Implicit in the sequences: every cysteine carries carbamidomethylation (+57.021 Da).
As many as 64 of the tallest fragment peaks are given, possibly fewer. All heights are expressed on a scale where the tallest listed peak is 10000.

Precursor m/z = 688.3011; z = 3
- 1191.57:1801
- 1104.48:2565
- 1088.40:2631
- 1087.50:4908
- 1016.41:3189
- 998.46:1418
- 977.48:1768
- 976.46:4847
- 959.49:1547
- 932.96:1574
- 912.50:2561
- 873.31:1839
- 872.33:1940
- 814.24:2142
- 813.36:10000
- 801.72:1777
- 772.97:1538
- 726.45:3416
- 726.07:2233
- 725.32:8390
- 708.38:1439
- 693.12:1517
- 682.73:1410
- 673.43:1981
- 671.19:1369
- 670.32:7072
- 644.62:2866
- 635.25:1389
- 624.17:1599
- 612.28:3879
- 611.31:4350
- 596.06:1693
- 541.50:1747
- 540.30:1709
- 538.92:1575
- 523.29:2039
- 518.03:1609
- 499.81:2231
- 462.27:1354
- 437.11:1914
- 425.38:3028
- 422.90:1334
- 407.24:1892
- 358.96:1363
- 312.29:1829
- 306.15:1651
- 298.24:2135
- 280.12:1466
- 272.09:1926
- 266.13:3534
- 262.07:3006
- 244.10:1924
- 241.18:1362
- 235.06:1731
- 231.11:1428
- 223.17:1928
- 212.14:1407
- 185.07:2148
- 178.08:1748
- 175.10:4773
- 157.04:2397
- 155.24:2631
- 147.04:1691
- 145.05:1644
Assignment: HQQESDFSGAYSDADLHR
Estimated confidence: near certain
Formula: C86H123N27O33; Explained intensity: 48%; Bonds covered: 13 of 17; Protein: Ubiquitin carboxyl-terminal hydrolase 42 (Usp42, B2RQC2); Location: 1223-1240
Fragment annotation: 813.36 [y(7)] | 725.32 [b(6)] | 1087.50 [b(10)] | 976.46 [y(8)] | 175.10 [y(1)] | 611.31 [y(5)] | 266.13 [b(2)] | 1016.41 [b(9)] | 425.38 [y(3)] | 262.07 [b(4)++] | 1088.40 [b(10) M+1] | 1104.48 [y(10)] | 499.81 [b(9)-H2O++] | 814.24 [y(7) M+1] | 523.29 [b(4) or y(4)-NH3] | 872.33 [b(7)] | 407.24 [y(3)-H2O or y(7)++] | 312.29 [y(2)] | 1191.57 [y(11)] | 977.48 [y(8) M+1] | 540.30 [y(4)] | 959.49 [b(8) or y(8)-NH3] | 708.38 [y(6)-H2O]

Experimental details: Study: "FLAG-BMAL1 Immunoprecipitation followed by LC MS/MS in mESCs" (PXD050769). The sample was sourced from Mus musculus. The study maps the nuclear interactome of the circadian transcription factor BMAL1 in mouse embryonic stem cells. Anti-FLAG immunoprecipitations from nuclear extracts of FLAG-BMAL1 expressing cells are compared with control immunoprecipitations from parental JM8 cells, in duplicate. Digestion of the proteins employed trypsin. MS2 spectra: HCD, acquired on LTQ Orbitrap. MS2 resolution: low (0.5 m/z tolerance).